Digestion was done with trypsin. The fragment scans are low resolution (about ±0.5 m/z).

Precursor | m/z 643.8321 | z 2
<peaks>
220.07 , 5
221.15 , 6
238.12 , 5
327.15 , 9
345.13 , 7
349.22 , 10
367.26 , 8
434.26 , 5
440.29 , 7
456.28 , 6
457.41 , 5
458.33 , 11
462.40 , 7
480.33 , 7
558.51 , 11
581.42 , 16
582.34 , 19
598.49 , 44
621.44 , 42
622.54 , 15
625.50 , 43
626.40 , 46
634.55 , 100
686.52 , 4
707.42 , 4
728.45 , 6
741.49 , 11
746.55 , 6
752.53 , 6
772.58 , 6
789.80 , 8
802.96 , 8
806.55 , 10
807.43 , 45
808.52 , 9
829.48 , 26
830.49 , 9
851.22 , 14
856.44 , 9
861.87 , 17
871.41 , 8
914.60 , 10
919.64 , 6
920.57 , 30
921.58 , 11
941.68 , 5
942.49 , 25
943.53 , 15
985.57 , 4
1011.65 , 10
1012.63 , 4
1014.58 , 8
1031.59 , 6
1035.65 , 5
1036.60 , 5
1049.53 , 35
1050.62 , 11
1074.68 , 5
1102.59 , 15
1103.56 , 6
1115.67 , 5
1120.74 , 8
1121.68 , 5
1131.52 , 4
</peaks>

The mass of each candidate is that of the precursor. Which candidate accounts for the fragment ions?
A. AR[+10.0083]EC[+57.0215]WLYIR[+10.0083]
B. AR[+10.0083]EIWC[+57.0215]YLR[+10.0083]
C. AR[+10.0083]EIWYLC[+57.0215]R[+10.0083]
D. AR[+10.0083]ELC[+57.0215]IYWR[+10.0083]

Option C. b and y ions matched: 5 for A, 8 for B, 12 for C and 8 for D.

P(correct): 99%
Annotation: 220.07 b2-H2O; 221.15 b2-NH3; 238.12 b2; 327.15 y2-H2O; 345.13 y2; 349.22 b3-H2O; 367.26 b3; 440.29 y3-H2O; 458.33 y3; 462.40 b4-H2O; 480.33 b4; 621.44 y4; 622.54 y4 isotope; 634.55 parent-H2O 2+; 807.43 y5; 808.52 y5 isotope; 829.48 b6; 830.49 b6 isotope; 914.60 a7; 920.57 y6; 921.58 y6 isotope; 942.49 b7; 943.53 b7 isotope; 1031.59 y7-H2O; 1049.53 y7; 1050.62 y7 isotope; 1074.68 a8; 1102.59 b8; 1103.56 b8 isotope